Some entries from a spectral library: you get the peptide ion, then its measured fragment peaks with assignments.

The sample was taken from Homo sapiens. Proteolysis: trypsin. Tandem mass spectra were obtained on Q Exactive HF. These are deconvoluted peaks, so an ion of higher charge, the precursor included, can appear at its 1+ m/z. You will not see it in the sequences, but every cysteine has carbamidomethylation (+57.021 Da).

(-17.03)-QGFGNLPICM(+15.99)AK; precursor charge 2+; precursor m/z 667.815
[101.07,39] "Q immonium";
[102.06,38];
[110.07,26];
[113.06,19];
[120.08,464] "F immonium";
[123.08,40];
[127.05,30];
[129.07,25];
[129.10,72] "y1-H2O";
[130.09,42] "y1-NH3";
[133.04,15] "C(cam) immonium";
[133.06,102];
[133.09,52];
[136.08,49];
[141.10,18];
[147.11,93] "y1";
[157.13,17];
[169.06,50] "b2";
[169.09,16];
[169.13,45];
[172.07,78] "int. GN";
[175.12,35];
[177.10,19] "int. GF-CO";
[183.11,26];
[183.15,28] "int. LP-CO";
[185.13,25];
[185.16,23];
[186.09,97];
[197.13,51];
[199.18,21];
[200.14,53] "y2-H2O";
[201.12,34] "y2-NH3";
[205.10,28] "int. GF";
[211.14,20] "int. LP";
[212.91,20];
[212.92,66];
[215.14,28];
[218.15,43] "y2";
[228.13,26] "int. NL";
[233.16,24];
[240.13,34];
[244.09,17];
[246.13,31];
[260.11,24];
[274.12,25];
[285.16,23] "int. GNL";
[288.13,141] "a3";
[301.19,21] "y3-CH4SO";
[307.11,18];
[310.21,15];
[316.13,232] "b3";
[319.14,240] "int. FGN";
[345.16,35] "a4";
[359.03,65];
[365.18,104] "y3";
[368.18,67] "y6++";
[371.17,58] "int. PIC";
[373.15,184] "b4";
[387.20,25];
[416.25,56];
[424.72,26] "y7++";
[442.17,207];
[454.21,18];
[459.20,50] "a5";
[461.22,106] "y4-CH4SO";
[469.18,40] "b5-H2O";
[470.17,40] "b5-NH3";
[487.19,357] "b5";
[518.21,25] "int. PICM(+15.99)";
[525.22,212] "y4";
[551.26,16];
[554.27,30];
[555.26,105];
[561.25,17];
[574.30,26] "y5-CH4SO";
[582.27,19] "b6-H2O";
[583.25,28] "b6-NH3";
[589.25,50] "int. PICM(+15.99)A";
[600.28,430] "b6";
[638.30,102] "y5";
[652.31,31];
[671.35,564] "y6-CH4SO";
[717.34,25];
[735.35,999] "y6";
[779.37,31];
[784.44,79] "y7-CH4SO";
[848.44,137] "y7";
[866.46,16];
[878.44,19];
[938.47,18];
[940.36,25];
[945.45,20] "y8-NH3";
[962.48,16] "y8";
[996.61,21];
[1002.47,21] "y9-NH3";
[1132.58,23];
[1245.67,23];
[1262.68,17];
[1333.72,32];
[1441.79,52]
Match confidence: 0.99